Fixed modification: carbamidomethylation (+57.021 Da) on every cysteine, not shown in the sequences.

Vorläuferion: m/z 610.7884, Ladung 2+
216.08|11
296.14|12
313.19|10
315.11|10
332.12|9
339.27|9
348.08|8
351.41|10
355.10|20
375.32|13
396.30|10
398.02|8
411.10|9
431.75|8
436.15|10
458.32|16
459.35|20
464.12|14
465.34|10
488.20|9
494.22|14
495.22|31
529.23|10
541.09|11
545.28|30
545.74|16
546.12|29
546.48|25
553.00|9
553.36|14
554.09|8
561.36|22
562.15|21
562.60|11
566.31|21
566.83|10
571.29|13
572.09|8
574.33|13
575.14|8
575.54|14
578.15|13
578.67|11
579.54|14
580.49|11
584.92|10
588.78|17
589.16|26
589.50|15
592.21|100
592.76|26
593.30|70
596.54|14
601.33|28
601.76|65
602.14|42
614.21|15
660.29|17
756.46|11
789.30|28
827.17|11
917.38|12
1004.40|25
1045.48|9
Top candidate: DTSKEDAVAER
Estimated probability: 99%
Other contenders: none in contention
PTMs: none
Elemental formula: C48H81N15O22
Intensity explained: 21%
Bond coverage: 6 of 10
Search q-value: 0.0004
Protein match: Uncharacterized protein (AB1Y20_004032, A0AB34J8I4)
Taxon: Prymnesium parvum
Neutral mass: 1219.562 Da
Order taken from the database: S3-K4, A7-V8, A9-R11
Marked peaks: {"375.32": "y(3)", "459.35": "y(8)++ or b(9)++", "545.28": "y(5)", "553.36": "y(10)++", "561.36": "b(5)", "601.76": "parent-H2O++", "660.29": "y(6)", "789.30": "y(7)", "917.38": "y(8) or b(9)", "1004.40": "y(9)"}

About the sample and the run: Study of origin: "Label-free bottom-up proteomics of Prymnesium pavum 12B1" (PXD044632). Sampled organism(s): Prymnesium parvum. The sample: strain: 12B1; material: lyophilized cell pellet; extract: tryptic peptides (urea/SDS lysate). Enzyme used for proteolysis: trypsin. Recorded with CID fragmentation (instrument: Orbitrap Fusion). Fragment tolerance: 0.5 m/z.